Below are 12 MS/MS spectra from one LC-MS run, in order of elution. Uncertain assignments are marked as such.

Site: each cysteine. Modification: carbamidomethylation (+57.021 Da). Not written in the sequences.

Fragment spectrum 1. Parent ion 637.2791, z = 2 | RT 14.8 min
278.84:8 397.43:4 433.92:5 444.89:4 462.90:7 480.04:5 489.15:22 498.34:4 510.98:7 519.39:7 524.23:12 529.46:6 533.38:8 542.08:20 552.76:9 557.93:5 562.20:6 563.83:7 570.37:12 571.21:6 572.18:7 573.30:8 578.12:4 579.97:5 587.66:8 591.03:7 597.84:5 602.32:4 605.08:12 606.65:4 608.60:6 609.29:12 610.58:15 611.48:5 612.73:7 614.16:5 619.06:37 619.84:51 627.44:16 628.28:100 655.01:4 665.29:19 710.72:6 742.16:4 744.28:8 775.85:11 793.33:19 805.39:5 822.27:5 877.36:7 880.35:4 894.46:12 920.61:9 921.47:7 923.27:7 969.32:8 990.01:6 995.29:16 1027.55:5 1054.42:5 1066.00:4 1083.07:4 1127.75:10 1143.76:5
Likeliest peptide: YDTTQGRFNGD, 0.99
PTMs: none
Monoisotopic mass: 1272.5371 Da
Source protein: Glyceraldehyde-3-phosphate dehydrogenase (C8U37_105161, A0A2T5IN64)
Position in protein: 47-57
Termini: one end was not made by the enzyme
Matched peaks: b2 (278.84) | y9++ (498.34) | b5 (609.29) | prec-H2O++ (628.28) | y6 (665.29) | y7 (793.33) | b7-NH3 (805.39) | b7 (822.27) | y8-NH3 (877.36) | y8 (894.46) | b8 (969.32) | y9 (995.29)

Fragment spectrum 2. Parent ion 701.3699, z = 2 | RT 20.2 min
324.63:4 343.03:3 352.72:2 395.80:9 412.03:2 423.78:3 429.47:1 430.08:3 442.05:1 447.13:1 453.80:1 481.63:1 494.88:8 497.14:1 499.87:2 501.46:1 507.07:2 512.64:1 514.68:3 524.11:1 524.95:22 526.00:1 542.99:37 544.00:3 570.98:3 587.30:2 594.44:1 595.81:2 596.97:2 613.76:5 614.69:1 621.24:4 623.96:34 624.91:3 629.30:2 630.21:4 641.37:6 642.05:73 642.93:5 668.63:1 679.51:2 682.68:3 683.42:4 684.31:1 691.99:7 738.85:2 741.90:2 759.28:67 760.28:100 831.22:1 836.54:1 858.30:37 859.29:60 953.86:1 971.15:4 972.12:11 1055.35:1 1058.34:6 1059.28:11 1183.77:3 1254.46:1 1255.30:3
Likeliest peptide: AAAESIVPN[Deamidated]TTGAAK, 0.65; or AAAESIVPNTTGAAK via the M+1 peak, 0.25
Deamidation and a 13C precursor both add about 1 Da.
Source protein: Glyceraldehyde-3-phosphate dehydrogenase (C8U37_105161, A0A2T5IN64)
Position in protein: 201-215
Matched peaks for the first candidate: b4 (343.03) | b5-H2O (412.03) | b6-H2O (524.95) | b6-H2O 13C (526.00) | b6 (542.99) | b6 13C (544.00) | b7-H2O (623.96) | b7-H2O 13C (624.91) | y13++ (630.21) | b7 (642.05) | b7 13C (642.93) | y8 (760.28) | y9 (859.29) | y10 (972.12) | y11 (1059.28) | b14 (1255.30)

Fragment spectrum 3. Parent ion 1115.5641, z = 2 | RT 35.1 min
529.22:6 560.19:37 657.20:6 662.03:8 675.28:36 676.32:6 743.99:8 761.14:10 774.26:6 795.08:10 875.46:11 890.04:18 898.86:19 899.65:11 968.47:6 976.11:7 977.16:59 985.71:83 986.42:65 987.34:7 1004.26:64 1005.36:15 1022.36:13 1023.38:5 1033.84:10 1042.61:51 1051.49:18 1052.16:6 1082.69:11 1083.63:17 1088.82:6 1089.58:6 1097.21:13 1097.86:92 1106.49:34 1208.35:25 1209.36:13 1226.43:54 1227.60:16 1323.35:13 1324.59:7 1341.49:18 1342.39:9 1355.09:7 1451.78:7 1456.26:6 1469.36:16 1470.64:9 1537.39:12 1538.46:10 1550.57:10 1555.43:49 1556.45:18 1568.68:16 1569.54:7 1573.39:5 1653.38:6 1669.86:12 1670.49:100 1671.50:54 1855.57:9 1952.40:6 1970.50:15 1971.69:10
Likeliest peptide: FNGDVEVKDGFFTVN[Deamidated]GKDIK, 0.95
PTMs: deamidation on N15
Monoisotopic mass: 2229.0954 Da
Source protein: Glyceraldehyde-3-phosphate dehydrogenase (C8U37_105161, A0A2T5IN64)
Position in protein: 54-73
Matched peaks: y5 (560.19) | y6-H2O (657.20) | b6 (662.03) | y6 (675.28) | y6 13C (676.32) | b7-NH3 (743.99) | b7 (761.14) | y7 (774.26) | y8 (875.46) | y16++ (898.86) | b18++ (985.71) | b9 (1004.26) | y9 (1022.36) | y9 13C (1023.38) | b19++ (1042.61) | prec-H2O++ (1106.49) | b11 (1208.35) | b11 13C (1209.36) | y11 (1226.43) | y11 13C (1227.60) | y12 (1341.49) | y12 13C (1342.39) | y14-H2O (1550.57) | b14 (1555.43) | b14 13C (1556.45) | y14 (1568.68) | y14 13C (1569.54) | b15 (1670.49) | b15 13C (1671.50) | b17 (1855.57)

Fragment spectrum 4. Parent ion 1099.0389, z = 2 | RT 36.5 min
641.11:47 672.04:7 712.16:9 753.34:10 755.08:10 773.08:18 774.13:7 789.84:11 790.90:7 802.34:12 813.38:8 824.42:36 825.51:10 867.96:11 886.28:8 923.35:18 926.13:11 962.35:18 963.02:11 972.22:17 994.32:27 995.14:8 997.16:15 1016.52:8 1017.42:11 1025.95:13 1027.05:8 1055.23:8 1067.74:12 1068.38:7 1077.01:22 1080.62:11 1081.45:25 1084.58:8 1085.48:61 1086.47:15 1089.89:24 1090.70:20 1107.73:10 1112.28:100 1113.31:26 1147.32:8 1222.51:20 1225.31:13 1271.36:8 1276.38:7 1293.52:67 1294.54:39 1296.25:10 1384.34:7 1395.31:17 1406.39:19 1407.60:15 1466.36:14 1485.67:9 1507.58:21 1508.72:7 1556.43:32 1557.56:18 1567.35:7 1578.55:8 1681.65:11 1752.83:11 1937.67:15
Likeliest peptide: SGETEDATIADIAVATNAGQIK with a sodium ion in place of a proton (+21.982 Da) (unlocalised), 0.90
Source protein: Enolase (eno, A0A2T5IN80)
Position in protein: 370-391
Matched peaks: b6 (641.11) | b7 (712.16) | y8 (802.34) | b9 (926.13) | y19++ (962.35) | y10 (972.22) | b10 (997.16) | y21++ (1055.23) | y11-NH3 (1068.38) | y11 (1085.48) | y11 13C (1086.47) | prec-H2O++ (1089.89) | b11 (1112.28) | b11 13C (1113.31) | b12 (1225.31) | y13 (1271.36) | b13 (1296.25) | y14 (1384.34) | b14 (1395.31) | b15 (1466.36) | y15 (1485.67) | y16 (1556.43) | y16 13C (1557.56) | b16 (1567.35) | b17 (1681.65) | b18 (1752.83) | b20 (1937.67)

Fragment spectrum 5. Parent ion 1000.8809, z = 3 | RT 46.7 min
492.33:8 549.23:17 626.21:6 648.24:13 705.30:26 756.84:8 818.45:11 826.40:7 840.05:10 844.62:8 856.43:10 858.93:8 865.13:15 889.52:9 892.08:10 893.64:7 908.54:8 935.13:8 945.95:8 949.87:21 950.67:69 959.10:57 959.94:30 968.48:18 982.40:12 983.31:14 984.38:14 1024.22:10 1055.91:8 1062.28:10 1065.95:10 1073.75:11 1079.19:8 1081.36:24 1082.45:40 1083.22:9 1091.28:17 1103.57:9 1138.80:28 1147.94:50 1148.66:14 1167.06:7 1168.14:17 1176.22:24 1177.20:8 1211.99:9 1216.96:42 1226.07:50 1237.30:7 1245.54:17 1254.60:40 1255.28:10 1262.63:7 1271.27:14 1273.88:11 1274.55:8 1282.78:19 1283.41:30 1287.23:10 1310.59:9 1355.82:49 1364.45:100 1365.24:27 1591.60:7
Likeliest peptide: LGEKVDTQISTVPSGSLALDVALGVGGYPR via the M+1 peak, 0.99
PTMs: none
Monoisotopic mass: 2998.5975 Da
Source protein: Protein RecA (recA, A0A2T5ILH1)
Position in protein: 31-60
Matched peaks: y4 (492.33) | y5 (549.23) | y6 (648.24) | y7 (705.30) | b15++ (756.84) | y8 (818.45) | y18++ (865.13) | y9 (889.52) | b9 (984.38) | b22-H2O++ (1082.45) | y11 (1103.57) | b23++ (1147.94) | y12 or b25-H2O++ (1216.96) | b25++ (1226.07) | y25++ (1237.30) | b26++ (1254.60) | b27++ (1283.41) | b28-H2O++ (1355.82) | b28++ (1364.45)

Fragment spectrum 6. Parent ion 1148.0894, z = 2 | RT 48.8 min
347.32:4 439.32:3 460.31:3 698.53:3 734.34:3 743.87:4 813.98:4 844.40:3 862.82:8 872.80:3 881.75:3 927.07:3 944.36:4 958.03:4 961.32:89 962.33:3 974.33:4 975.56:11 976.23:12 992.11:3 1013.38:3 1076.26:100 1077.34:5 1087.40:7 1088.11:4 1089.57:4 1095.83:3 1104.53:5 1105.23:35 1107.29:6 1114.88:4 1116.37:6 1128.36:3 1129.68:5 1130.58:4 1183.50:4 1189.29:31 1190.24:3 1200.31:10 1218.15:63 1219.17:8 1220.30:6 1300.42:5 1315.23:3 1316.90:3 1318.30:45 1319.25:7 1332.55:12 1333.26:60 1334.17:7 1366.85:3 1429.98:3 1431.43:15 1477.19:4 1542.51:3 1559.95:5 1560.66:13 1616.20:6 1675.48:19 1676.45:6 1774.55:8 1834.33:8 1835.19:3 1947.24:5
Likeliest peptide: YQDIVDELEIDPSVM[Oxidation]AIISK via the M+1 peak, 0.99
PTMs: oxidation on M15
Monoisotopic mass: 2293.1399 Da
Source protein: Aspartokinase (C8U37_105124, A0A2T5IN30)
Position in protein: 76-95
Matched peaks: b8-H2O (958.03) | y9 (961.32) | y9 13C (962.33) | b8 (976.23) | y10 (1076.26) | y10 13C (1077.34) | b9-NH3 (1088.11) | b9 (1105.23) | y11 (1189.29) | b10-H2O (1200.31) | b10 (1218.15) | b10 13C (1219.17) | y12-H2O (1300.42) | b11-H2O (1315.23) | y12 (1318.30) | y12 13C (1319.25) | b11 (1333.26) | b11 13C (1334.17) | y13 (1431.43) | y14-H2O (1542.51) | y14 (1560.66) | y15 (1675.48) | y15 13C (1676.45) | y16 (1774.55)

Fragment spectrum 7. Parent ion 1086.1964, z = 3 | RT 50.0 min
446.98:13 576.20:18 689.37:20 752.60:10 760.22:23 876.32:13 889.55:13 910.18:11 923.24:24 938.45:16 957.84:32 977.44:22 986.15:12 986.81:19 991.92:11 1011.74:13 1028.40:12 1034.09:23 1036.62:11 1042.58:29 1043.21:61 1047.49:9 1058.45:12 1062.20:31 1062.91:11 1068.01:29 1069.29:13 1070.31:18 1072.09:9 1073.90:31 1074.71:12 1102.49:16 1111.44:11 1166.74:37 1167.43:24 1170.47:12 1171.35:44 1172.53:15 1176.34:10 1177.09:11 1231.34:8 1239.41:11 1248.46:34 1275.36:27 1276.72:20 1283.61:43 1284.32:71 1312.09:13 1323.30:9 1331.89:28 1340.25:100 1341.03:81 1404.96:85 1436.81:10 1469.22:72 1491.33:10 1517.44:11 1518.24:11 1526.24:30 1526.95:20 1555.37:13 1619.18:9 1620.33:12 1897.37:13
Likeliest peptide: QFIVYHPAFGYIAEDYGLTM[Oxidation]YALEQDGK via the M+1 peak, 0.99
PTMs: oxidation on M20
Monoisotopic mass: 3254.5271 Da
Source protein: Zinc transport system substrate-binding protein (C8U37_10214, A0A2T5IQ09)
Position in protein: 194-221
Matched peaks: y4 (446.98) | y5 (576.20) | y6 (689.37) | y7 (760.22) | b15++ (876.32) | y16++ (910.18) | y8 (923.24) | b8-H2O (938.45) | b16++ (957.84) | b17-H2O++ (977.44) | b17++ (986.81) | b18-H2O++ (1034.09) | b18++ or y27+++ (1043.21) | y19-H2O++ (1068.01) | y9 (1070.31) | b20++ (1166.74) | y10 (1171.35) | y10 13C (1172.53) | y21-H2O++ (1177.09) | b21-H2O++ (1239.41) | b21++ (1248.46) | b22++ (1283.61) | b23++ (1340.25) | b24++ (1404.96) | b25++ (1469.22) | b26++ (1526.24) | b27++ or y27-H2O++ (1555.37)

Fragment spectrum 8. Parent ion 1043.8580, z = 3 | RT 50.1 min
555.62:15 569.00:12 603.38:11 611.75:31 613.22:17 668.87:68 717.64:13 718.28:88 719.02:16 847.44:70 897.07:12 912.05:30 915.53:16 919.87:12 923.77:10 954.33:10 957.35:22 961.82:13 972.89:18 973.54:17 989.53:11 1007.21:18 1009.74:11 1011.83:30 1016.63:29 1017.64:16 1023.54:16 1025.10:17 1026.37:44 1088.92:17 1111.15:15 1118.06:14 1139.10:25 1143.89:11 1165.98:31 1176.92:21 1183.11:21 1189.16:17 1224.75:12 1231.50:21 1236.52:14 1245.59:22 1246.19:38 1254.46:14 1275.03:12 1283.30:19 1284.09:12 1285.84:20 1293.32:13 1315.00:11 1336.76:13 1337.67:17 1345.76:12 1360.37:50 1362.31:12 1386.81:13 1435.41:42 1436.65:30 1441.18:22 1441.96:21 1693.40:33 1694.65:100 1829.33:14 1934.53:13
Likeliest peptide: HCQQNVDDILLVPEGQVCGTIIDLYTK via the M+1 peak, 0.90
PTMs: only the fixed ones
Monoisotopic mass: 3127.5318 Da
Source protein: L-threonine dehydratase (ilvA, A0A2T5IKX1)
Position in protein: 254-280
Matched peaks: b9++ (555.62) | b11++ (668.87) | b12++ (718.28) | y15++ (847.44) | y16++ (897.07) | b16++ (923.77) | b17++ (973.54) | y18++ (1009.74) | y10 (1183.11) | b21++ (1189.16) | b22++ (1245.59) | b12 (1435.41) | b25++ (1441.18) | y15 (1693.40)

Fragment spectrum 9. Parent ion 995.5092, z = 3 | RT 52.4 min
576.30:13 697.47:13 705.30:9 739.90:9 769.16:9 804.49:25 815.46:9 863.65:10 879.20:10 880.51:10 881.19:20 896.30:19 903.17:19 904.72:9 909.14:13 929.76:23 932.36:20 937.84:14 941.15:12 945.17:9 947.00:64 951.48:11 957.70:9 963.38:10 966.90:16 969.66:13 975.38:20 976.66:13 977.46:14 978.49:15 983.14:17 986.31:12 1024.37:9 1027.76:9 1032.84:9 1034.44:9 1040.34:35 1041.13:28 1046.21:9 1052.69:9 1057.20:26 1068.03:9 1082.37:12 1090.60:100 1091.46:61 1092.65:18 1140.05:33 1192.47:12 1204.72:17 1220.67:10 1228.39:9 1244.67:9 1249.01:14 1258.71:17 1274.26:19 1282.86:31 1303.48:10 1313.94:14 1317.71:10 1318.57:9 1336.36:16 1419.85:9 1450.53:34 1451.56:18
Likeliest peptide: AGDLIGKGHDLDEVLNNMGMVVEGVATTK via the M+1 peak, 0.99
PTMs: none
Monoisotopic mass: 2982.4791 Da
Source protein: Glycerol-3-phosphate dehydrogenase [NAD(P)+] (gpsA, A0A2T5IME9)
Position in protein: 263-291
Matched peaks: y6 (576.30) | y7 (705.30) | y8 (804.49) | y17++ (896.30) | b18++ (947.00) | b19++ (975.38) | y10 (1034.44) | y20++ (1068.03) | b21++ (1090.60) | b22++ (1140.05) | b12 (1192.47) | b23++ (1204.72) | b25++ (1282.86) | b13-H2O (1303.48) | y25++ (1313.94) | y13 (1336.36) | y14 (1450.53) | y14 13C (1451.56)

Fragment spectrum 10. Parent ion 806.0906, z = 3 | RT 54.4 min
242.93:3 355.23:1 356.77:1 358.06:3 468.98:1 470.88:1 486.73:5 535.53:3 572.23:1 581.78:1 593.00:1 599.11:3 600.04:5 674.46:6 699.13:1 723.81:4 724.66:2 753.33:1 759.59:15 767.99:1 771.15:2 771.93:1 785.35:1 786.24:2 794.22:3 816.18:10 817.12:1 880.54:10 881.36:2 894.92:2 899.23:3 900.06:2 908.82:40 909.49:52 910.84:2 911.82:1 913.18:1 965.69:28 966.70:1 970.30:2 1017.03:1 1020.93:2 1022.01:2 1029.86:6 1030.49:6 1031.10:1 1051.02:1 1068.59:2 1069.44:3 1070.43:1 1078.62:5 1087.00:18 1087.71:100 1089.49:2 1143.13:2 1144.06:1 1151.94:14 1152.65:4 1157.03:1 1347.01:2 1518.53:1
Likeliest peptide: IEDQLGELAVYDGLKSFYNLK via the M+1 peak, 0.85; or IEDQ[Deamidated]LGELAVYDGLKSFYNLK, 0.05
Deamidation and a 13C precursor both add about 1 Da.
PTMs: none
Monoisotopic mass: 2414.2369 Da
Source protein: Enolase (eno, A0A2T5IN80)
Position in protein: 410-430
Matched peaks for the first candidate: b2 (242.93) | b3 (358.06) | b5 (599.11) | y11++ (674.46) | y12++ (723.81) | y13++ (759.59) | y6 (771.15) | y14++ (816.18) | y15++ (880.54) | y7 (899.23) | y7 13C (900.06) | y16++ (908.82) | y17++ (965.69) | y18++ (1029.86) | b10 (1068.59) | y9 (1069.44) | y9 13C (1070.43) | y19++ (1087.00) | y20++ (1151.94)

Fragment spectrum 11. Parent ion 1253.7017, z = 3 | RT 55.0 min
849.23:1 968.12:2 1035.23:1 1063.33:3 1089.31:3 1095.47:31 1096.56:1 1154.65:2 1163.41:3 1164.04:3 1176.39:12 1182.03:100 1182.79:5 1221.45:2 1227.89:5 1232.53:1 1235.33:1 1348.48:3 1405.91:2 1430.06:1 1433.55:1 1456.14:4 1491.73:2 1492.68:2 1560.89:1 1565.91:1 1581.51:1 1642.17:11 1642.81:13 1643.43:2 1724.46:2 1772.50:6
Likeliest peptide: TLPYPGFATDLQQPLTPLLLKASGEGTIVDTIYPK via the M+1 peak, 0.85; or something unlisted, 0.15
PTMs: none
Monoisotopic mass: 3757.0230 Da
Source protein: UDP-N-acetylglucosamine 1-carboxyvinyltransferase (murA, A0A2T5IF24)
Position in protein: 299-333
Matched peaks: b10 (1063.33) | y31+++ (1095.47) | y22++ (1164.04) | b11 (1176.39) | y33+++ (1182.03) | y23++ (1227.89) | y25++ (1348.48) | y27++ (1456.14) | y28++ (1491.73) | y31++ (1642.17) | y33++ (1772.50)

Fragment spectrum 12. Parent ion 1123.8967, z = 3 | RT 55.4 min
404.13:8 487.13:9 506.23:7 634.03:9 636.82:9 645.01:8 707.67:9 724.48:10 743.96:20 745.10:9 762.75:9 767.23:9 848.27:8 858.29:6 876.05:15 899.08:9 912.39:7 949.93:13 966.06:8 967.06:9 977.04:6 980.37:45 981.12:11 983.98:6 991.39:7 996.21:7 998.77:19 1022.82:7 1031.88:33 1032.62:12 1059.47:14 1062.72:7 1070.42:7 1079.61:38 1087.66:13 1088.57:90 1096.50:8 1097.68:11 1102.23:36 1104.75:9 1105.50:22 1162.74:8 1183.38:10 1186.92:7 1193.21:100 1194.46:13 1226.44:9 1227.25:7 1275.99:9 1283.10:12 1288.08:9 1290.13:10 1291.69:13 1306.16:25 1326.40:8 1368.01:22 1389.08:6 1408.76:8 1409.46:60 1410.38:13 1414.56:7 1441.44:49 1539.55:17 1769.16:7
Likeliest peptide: TFDDLFEQTKALPWEQILPM[Oxidation]DAEFPVSGK via the M+1 peak, 0.90
PTMs: oxidation on M20
Monoisotopic mass: 3367.6322 Da
Source protein: Putative N6-adenine-specific DNA methylase (C8U37_10954, A0A2T5IKE1)
Position in protein: 69-97
Matched peaks: y5 (487.13) | y6 (634.03) | y17++ (980.37) | b8 (996.21) | b17-H2O++ (1022.82) | b17++ (1031.88) | b18-H2O++ (1079.61) | b18++ (1088.57) | y10 (1096.50) | y21++ (1186.92) | y11 (1193.21) | b23++ (1368.01) | y24++ (1389.08) | b12 (1409.46) | b12 13C (1410.38) | b24++ (1441.44) | b26++ (1539.55)

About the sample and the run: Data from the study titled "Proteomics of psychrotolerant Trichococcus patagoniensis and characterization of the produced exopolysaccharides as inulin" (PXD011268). Organism of origin: Trichococcus patagoniensis. Recorded for this sample: strain: DSM 18806T; material: cells; treatment: growth at 0 °C; extract: French press lysate, in-gel tryptic digest; fraction: gel slice c. The digest was prepared with trypsin. MS2 spectra: CID, acquired on LTQ Orbitrap. Fragment masses are of low resolution, good to about 0.5 m/z.